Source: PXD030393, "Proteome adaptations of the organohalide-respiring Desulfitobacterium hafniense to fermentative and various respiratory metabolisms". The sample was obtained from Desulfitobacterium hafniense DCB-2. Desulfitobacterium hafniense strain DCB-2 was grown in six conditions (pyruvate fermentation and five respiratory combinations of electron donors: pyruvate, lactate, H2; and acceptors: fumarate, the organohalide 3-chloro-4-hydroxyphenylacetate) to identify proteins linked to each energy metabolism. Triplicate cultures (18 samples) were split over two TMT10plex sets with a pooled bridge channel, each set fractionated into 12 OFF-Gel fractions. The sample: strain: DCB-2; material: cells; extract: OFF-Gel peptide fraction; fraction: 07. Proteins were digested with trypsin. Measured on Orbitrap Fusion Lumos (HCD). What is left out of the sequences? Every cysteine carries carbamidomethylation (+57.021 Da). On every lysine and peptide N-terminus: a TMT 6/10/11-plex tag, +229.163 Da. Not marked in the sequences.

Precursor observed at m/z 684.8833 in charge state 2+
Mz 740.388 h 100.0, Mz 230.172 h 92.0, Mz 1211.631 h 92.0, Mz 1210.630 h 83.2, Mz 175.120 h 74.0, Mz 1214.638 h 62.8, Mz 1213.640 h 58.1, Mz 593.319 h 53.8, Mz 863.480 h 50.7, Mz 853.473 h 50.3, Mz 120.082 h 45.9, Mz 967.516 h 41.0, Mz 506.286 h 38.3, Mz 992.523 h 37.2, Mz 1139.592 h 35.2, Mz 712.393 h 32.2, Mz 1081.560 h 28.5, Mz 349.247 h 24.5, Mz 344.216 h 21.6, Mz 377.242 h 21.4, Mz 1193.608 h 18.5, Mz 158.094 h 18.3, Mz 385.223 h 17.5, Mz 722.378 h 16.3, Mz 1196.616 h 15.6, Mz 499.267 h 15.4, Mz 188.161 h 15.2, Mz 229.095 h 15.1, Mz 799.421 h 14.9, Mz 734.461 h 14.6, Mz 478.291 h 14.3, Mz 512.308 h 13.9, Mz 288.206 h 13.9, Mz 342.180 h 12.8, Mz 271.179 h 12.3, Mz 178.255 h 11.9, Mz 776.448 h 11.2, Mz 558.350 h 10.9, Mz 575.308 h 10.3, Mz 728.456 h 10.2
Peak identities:
y1 +R 175.120
y2 +L 288.206
y6 776.448
y7 +S 863.480
y8 +E 992.523
b1 +F 377.242
b2 +E 506.286
b3 +S 593.319
b4 +F 740.388
b5 +I 853.473
b6 +N 967.516
b7 +N 1081.560
y1-17 158.094
y2-17 271.179
y3-17 385.223
y4-17 499.267
b3-18 575.308
b4-18 722.378
a1 349.247
a2 478.291
a4 712.393
int. NN 229.095
int. INN 342.180
immonium F 120.082
tag ion 230.172
Suggested sequence: FESFINNLR
ID confidence: 99%
Calculated monoisotopic mass: 1367.7400 Da | Mass error: +8.8 ppm | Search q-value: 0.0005 | Organism: Homo sapiens | Neutral mass: 1367.752 Da | Residues the ladder does not order: none